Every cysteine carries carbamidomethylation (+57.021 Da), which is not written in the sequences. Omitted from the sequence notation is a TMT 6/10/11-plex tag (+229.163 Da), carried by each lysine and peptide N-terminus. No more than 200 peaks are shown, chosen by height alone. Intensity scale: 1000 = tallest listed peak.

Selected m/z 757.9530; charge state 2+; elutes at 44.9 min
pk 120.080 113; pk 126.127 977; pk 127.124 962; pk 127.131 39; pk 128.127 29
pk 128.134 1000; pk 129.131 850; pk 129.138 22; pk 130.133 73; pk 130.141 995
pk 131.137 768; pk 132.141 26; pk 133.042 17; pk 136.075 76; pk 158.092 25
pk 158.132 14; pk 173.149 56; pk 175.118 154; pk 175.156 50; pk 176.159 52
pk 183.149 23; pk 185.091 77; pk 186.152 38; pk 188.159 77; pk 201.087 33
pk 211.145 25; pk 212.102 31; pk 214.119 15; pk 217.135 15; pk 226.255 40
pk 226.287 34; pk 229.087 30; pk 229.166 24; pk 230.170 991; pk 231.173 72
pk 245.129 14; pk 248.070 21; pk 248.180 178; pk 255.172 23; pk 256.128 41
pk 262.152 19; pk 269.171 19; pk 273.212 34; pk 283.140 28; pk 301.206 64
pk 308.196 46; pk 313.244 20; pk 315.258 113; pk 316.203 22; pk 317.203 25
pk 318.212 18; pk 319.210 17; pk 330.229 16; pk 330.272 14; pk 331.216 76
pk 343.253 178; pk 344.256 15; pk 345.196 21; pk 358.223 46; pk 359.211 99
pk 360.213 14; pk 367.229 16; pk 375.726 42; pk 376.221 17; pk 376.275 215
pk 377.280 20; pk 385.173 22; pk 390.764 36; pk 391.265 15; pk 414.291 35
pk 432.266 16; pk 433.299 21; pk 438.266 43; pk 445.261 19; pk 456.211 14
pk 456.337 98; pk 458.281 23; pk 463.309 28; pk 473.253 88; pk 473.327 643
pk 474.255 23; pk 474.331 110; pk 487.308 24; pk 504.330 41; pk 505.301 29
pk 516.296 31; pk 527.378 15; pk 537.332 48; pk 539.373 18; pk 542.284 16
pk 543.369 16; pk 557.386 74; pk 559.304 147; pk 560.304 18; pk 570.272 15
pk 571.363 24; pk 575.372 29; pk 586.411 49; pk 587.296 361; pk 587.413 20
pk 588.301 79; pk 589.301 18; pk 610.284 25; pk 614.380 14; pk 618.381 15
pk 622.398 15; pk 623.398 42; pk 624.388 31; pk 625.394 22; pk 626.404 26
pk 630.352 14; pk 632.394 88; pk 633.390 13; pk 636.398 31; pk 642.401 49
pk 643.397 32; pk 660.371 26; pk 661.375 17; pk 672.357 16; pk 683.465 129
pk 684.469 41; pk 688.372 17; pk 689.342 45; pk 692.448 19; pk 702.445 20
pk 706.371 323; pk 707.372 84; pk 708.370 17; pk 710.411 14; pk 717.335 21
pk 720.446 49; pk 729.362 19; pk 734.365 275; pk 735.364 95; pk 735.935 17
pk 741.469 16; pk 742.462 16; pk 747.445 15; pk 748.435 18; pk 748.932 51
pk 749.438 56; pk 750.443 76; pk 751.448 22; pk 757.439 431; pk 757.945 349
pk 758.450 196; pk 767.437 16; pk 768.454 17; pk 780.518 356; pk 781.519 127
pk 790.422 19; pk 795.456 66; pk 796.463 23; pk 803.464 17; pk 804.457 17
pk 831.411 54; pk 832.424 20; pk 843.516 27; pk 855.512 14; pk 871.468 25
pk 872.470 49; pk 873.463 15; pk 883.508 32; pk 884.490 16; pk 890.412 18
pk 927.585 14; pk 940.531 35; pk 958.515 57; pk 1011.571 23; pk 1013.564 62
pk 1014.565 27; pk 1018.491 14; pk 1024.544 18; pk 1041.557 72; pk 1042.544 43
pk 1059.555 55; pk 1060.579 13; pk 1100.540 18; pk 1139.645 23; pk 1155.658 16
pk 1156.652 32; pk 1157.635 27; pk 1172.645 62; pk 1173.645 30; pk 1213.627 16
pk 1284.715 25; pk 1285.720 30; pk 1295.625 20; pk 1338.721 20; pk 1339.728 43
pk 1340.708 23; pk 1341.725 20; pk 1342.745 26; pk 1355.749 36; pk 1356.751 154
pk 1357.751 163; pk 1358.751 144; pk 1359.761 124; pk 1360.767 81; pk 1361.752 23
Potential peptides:
- ILTYYGAQK (99%)
Modifications: only the fixed ones; Calculated mass: 1513.8910 Da; Precursor mass error: +0.3 ppm; Explained intensity: 50%; Bond coverage: 8 of 8; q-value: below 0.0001; Organism: Homo sapiens; Measured neutral mass: 1513.891 Da; Residues whose order the peaks leave open: none
Peak annotations: [(126.13, "reporter"), (127.12, "reporter"), (127.13, "reporter"), (128.13, "reporter"), (128.13, "reporter"), (129.13, "reporter"), (129.14, "reporter"), (130.13, "reporter"), (130.14, "reporter"), (131.14, "reporter"), (132.14, "reporter isotope"), (136.08, "Y immonium"), (230.17, "cleaved tag"), (231.17, "cleaved tag isotope"), (315.26, "a(1)"), (343.25, "b(1)"), (344.26, "b(1) isotope"), (376.28, "y(1)"), (377.28, "y(1) isotope"), (456.34, "b(2)"), (487.31, "y(2)-NH3"), (504.33, "y(2)"), (539.37, "b(3)-H2O"), (557.39, "b(3)"), (575.37, "y(3)"), (614.38, "y(4)-H2O"), (632.39, "y(4)"), (692.45, "a(4)"), (702.45, "b(4)-H2O"), (720.45, "b(4)"), (749.44, "parent-NH3++"), (795.46, "y(5)"), (796.46, "y(5) isotope"), (855.51, "a(5)"), (883.51, "b(5)"), (940.53, "b(6)"), (958.52, "y(6)"), (1011.57, "b(7)"), (1041.56, "y(7)-H2O"), (1042.54, "y(7)-NH3"), (1059.56, "y(7)"), (1139.65, "b(8)"), (1172.65, "y(8)"), (1173.65, "y(8) isotope")]

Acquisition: Taxonomy: Homo sapiens. Sample conditions: strain: SaOS-2; material: osteosarcoma cells; tmt mix: MST4 overexpression and empty vector control, three replicates each. The peptides come from proteins digested with trypsin. Peptides were fragmented with HCD and the spectra were recorded on Orbitrap Fusion.